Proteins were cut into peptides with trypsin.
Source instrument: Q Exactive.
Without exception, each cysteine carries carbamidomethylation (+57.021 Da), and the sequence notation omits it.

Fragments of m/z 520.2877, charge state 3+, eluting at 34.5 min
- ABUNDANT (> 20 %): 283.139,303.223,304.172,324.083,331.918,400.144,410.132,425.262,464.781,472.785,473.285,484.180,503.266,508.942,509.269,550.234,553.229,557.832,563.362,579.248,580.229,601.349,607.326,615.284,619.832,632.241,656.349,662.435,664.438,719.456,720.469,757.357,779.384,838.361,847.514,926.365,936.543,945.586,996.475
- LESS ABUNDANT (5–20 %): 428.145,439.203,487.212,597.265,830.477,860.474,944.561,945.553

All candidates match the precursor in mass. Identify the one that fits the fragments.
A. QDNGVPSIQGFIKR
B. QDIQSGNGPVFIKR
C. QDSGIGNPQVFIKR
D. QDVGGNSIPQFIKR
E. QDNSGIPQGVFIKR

Answer: E
Matches among the b and y ions: 3 for A, 3 for B, 3 for C, 2 for D and 10 for E.

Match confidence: 99%
Fragment matches: 563.362 (y(4)) | 662.435 (y(5)) | 719.456 (y(6)) | 847.514 (y(7)) | 944.561 (y(8)) | 472.785 (y(8)^2+) | 557.832 (y(10)^2+) | 601.349 (y(11)^2+) | 615.284 (b(6)) | 996.475 (b(10)) | 830.477 (y(7)-NH3) | 428.145 (b(4)-NH3) | 484.180 (b(5)-H2O) | 597.265 (b(6)-H2O) | 283.139 (int. PQG)